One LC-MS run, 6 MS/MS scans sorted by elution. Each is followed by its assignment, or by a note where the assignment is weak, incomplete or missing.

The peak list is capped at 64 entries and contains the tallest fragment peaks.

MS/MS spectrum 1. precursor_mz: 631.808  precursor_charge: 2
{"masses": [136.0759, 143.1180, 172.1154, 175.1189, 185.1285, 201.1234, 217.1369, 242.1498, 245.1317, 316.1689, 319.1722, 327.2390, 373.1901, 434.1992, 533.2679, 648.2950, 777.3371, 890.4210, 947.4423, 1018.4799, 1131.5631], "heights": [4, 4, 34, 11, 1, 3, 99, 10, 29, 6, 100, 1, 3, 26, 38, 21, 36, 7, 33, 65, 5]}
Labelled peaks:
175.1189	y1 +R
319.1722	y3 +SG
434.1992	y4 +N[Deamidated]
533.2679	y5 +V
648.2950	y6 +D
777.3371	y7 +E
890.4210	y8 +L
947.4423	y9 +G
1018.4799	y10 +A
1131.5631	y11 +L
245.1317	b2 +ML
316.1689	b3 +A
373.1901	b4 +G
217.1369	a2
185.1285	LA internal
242.1498	LAG internal
Likeliest peptide: MLAGLEDVN[Deamidated]SGR (near certain)
Theoretical neutral mass: 1261.5973 Da
Intensity explained: 91%
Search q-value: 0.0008

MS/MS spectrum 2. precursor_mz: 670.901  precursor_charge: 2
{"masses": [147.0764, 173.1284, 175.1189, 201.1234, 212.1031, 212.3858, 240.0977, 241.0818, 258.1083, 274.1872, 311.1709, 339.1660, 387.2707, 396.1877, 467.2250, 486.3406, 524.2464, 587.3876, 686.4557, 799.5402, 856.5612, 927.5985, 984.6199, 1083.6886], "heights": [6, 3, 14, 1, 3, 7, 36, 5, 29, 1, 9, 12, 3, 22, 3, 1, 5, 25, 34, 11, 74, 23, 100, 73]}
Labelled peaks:
175.1189	y1 +R
274.1872	y2 +V
387.2707	y3 +L
486.3406	y4 +V
Likeliest peptide: AQRSGLLEVLVR (toss-up) or TVLDLGPGTVLVR picked at isotope +1 (long shot)
More than one peptide fits the precursor and some of the fragments.

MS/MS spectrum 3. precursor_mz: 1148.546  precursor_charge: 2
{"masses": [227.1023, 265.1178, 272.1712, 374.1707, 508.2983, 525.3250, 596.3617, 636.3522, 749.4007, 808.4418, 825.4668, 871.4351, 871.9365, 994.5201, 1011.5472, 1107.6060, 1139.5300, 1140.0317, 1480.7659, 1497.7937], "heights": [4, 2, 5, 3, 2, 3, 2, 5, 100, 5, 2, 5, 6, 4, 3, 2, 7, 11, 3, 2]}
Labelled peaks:
272.1712	y2 +PR
525.3250	y4 +PR
596.3617	y5 +A
825.4668	y7 +TQ
1011.5472	y8 +W
636.3522	y10++ +FL
1497.7937	y12 +PE
749.4007	y12++
871.4351	y14++ +ED
508.2983	y4-NH3
808.4418	y7-NH3
994.5201	y8-NH3
1107.6060	y9-NH3
1480.7659	y12-NH3
1139.5300	parent-NH3++
227.1023	PE internal
374.1707	PEF internal
871.9365	y14++ isotope
1140.0317	parent-NH3++ isotope
Likeliest peptide: QYFDEDPEFLWTQAPRPR picked at isotope +1 (very likely) or Q[Deamidated]YFDEDPEFLWTQAPRPR (long shot)
Deamidation and a 13C precursor both add about 1 Da.
Theoretical neutral mass: 2294.0756 Da
Intensity explained: 99%
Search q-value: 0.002

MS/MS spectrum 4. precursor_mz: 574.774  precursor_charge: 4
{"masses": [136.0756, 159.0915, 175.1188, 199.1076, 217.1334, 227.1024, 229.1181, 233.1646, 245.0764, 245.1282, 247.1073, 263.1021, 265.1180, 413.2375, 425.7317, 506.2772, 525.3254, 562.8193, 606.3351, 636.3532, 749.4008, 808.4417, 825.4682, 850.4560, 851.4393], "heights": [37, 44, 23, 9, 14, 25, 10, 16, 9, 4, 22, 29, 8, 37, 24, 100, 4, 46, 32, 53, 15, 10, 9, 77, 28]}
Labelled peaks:
175.1188	y1 +R
525.3254	y4 +PRP
825.4682	y7 +TQA
413.2375	y7++
506.2772	y8++ +W
562.8193	y9++ +L
636.3532	y10++ +F
749.4008	y12++ +PE
808.4417	y7-NH3
199.1076	PE-CO internal
227.1024	PE internal
245.0764	DE internal
263.1021	FD internal
136.0756	Y immonium
159.0915	W immonium
Likeliest peptide: QYFDEDPEFLWTQAPRPR picked at isotope +1 (toss-up) or Q[Deamidated]YFDEDPEFLWTQAPRPR (toss-up)
Deamidation and a 13C precursor both add about 1 Da.

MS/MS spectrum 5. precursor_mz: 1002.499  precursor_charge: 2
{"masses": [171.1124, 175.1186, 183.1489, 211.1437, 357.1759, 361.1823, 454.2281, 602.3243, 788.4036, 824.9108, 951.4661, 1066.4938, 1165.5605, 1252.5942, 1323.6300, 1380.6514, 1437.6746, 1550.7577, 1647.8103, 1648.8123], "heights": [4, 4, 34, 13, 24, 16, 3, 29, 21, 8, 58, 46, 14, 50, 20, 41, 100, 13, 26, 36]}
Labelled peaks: none made
Likeliest peptide: no peptide assigned

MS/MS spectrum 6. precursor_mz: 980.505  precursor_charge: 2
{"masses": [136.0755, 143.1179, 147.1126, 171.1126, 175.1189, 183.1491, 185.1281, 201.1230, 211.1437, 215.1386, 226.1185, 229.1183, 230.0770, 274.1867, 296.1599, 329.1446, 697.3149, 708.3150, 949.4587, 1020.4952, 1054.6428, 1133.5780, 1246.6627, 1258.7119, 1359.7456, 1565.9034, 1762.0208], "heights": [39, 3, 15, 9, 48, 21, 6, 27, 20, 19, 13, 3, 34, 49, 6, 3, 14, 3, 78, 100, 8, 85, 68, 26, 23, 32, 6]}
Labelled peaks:
175.1189	y1 +R
274.1867	y2 +V
708.3150	y6
949.4587	y9 +GAL
1020.4952	y10 +A
1133.5780	y11 +I
1246.6627	y12 +L
1359.7456	y13 +L
230.0770	b2 +NN[Deamidated]
329.1446	b3 +V
697.3149	b7-NH3
143.1179	VA-CO internal
171.1126	VA internal
185.1281	IA internal
201.1230	SL internal
Likeliest peptide: NN[Deamidated]VANSLLIAGALMGMDVR (likely) or N[Deamidated]NVANSLLIAGALMGMDVR (long shot)

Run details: Proteolysis was carried out with trypsin. Measurements were performed with Q Exactive HF as the instrument.